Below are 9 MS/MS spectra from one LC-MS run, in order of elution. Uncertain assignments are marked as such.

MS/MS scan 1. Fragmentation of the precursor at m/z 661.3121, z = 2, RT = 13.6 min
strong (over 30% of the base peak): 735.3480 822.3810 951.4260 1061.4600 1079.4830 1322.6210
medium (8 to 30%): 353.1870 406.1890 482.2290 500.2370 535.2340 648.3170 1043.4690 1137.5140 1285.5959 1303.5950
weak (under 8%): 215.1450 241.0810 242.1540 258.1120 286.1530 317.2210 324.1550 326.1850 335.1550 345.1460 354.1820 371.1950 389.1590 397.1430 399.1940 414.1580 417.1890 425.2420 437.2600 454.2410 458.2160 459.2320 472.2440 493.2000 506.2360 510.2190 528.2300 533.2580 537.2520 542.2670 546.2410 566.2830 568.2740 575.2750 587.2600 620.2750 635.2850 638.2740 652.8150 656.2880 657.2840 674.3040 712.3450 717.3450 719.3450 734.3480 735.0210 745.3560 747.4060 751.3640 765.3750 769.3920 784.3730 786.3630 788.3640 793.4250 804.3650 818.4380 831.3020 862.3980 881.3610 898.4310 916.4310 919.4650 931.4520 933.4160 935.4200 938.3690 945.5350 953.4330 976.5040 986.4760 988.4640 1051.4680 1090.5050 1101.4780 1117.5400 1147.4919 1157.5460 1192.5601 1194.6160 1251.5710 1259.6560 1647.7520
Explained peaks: no assignments
What it could be: none found

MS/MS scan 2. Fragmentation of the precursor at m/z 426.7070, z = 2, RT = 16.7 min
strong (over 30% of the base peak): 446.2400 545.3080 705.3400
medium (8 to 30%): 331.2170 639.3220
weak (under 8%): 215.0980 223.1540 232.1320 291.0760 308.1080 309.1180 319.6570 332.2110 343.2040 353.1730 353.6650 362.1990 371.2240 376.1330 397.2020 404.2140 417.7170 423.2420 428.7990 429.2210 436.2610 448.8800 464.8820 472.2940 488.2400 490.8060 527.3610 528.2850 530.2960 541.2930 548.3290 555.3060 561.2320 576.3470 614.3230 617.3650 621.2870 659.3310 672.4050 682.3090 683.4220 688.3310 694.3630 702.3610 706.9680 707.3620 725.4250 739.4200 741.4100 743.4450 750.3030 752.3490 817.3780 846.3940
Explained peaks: no assignments
What it could be: unidentified

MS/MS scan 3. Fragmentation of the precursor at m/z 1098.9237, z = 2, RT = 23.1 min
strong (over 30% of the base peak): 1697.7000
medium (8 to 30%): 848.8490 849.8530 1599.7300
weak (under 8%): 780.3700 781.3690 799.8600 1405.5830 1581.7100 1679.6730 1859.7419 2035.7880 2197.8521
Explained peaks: no assignments
What it could be: not identified

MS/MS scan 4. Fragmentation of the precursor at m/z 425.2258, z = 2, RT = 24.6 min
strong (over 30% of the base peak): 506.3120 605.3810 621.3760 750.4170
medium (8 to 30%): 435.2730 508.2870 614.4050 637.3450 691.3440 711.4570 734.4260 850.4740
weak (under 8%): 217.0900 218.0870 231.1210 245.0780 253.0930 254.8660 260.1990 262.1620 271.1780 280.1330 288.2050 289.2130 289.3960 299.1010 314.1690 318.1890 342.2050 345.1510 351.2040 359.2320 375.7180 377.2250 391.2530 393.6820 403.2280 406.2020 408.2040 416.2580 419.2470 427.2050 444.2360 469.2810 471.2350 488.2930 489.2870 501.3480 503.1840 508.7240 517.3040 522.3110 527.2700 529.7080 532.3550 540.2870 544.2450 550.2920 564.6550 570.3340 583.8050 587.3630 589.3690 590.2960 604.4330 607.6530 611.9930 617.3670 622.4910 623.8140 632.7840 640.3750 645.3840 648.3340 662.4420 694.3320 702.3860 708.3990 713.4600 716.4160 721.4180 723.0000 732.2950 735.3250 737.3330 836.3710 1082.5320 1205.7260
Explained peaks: b_2 = 245.0780; y_2-NH3 = 271.1780; y_2 = 288.2050; y_3 = 435.2730; y_4-NH3 = 489.2870; y_4 = 506.3120; b_5-H2O = 544.2450; y_5 = 605.3810; y_6-H2O = 716.4160; y_6 = 734.4260
What it could be: {"DEVAFLR": "very likely"}

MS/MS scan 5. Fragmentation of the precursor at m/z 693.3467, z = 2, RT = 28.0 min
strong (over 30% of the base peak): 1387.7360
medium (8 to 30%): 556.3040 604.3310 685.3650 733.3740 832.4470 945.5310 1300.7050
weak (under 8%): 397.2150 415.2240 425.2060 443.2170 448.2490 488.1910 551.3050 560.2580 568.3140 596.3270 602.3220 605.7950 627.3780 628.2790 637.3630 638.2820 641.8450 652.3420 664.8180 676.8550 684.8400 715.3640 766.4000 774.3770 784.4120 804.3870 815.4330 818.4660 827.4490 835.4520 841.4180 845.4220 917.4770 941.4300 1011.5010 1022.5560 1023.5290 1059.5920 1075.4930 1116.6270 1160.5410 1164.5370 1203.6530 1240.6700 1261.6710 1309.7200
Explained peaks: no assignments
What it could be: unknown

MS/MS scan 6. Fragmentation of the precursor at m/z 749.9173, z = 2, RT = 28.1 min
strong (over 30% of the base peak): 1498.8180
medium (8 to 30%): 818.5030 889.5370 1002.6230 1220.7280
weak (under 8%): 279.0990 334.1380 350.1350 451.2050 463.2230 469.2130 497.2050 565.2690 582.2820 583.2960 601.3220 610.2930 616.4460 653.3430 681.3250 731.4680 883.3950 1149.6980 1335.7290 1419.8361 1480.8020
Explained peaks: no assignments
What it could be: no peptide assigned

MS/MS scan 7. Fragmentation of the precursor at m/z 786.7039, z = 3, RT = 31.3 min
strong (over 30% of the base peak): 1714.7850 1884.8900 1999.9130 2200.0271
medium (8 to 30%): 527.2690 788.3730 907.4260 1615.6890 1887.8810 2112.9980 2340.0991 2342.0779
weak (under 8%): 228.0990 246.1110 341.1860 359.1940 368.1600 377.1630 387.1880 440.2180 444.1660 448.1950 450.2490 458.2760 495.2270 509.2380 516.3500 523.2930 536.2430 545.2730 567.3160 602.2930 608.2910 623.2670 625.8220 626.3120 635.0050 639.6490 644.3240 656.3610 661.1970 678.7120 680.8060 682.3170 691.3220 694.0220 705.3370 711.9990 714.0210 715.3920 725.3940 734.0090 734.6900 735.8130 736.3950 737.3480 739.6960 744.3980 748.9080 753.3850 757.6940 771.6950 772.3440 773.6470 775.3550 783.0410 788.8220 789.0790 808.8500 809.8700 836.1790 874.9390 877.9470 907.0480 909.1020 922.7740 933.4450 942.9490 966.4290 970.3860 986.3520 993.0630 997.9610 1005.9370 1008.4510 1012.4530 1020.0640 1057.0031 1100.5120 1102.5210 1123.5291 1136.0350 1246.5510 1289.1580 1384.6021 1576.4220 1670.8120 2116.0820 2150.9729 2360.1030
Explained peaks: no assignments
What it could be: none found

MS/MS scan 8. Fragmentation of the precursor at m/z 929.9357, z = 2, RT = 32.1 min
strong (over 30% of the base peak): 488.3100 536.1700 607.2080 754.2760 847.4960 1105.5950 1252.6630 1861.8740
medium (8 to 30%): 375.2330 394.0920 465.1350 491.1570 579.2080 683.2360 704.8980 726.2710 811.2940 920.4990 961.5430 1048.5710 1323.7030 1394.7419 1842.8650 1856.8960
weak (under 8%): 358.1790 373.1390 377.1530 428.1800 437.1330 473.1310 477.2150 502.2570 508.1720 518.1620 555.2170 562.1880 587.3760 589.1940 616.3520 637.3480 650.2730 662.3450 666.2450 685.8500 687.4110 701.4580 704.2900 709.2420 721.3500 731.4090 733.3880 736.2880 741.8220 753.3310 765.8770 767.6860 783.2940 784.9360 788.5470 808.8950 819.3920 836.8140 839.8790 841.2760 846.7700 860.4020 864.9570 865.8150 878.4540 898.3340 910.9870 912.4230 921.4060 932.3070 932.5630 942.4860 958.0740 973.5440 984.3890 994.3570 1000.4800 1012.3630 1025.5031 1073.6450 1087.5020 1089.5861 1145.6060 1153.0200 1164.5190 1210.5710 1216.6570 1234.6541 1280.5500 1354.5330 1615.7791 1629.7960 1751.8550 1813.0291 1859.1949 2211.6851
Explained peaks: no assignments
What it could be: unidentified

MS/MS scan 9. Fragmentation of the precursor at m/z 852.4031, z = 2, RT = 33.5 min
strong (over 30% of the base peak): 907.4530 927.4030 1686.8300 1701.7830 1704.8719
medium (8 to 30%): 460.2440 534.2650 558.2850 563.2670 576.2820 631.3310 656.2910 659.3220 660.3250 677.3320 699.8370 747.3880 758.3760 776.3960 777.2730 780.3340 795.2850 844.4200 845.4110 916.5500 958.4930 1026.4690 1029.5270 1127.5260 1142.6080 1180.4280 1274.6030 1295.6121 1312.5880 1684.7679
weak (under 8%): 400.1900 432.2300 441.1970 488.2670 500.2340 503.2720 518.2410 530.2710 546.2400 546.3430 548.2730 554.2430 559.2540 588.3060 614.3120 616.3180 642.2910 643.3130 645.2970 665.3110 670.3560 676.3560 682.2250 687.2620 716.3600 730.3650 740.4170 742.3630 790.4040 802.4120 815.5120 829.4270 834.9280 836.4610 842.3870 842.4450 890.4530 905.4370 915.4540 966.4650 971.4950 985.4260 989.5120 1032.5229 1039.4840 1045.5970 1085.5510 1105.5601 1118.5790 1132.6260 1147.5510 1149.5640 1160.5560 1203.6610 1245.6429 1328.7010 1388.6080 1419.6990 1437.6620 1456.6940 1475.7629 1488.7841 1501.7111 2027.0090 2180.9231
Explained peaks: no assignments
What it could be: no confident match
A peptide near this m/z would explain some peaks: SNLNFTVFDMSGQSR (2+), giving y_5 = 534.2650; b_5 = 576.2820; b_7 = 776.3960; y_7 = 780.3340; y_8 = 927.4030; y_9 = 1026.4690; y_13 = 1501.7111

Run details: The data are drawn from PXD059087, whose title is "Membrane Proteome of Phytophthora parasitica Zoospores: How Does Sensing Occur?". Origin (species): Phytophthora nicotianae. Enzyme used for proteolysis: trypsin. Spectra were acquired on timsTOF Pro.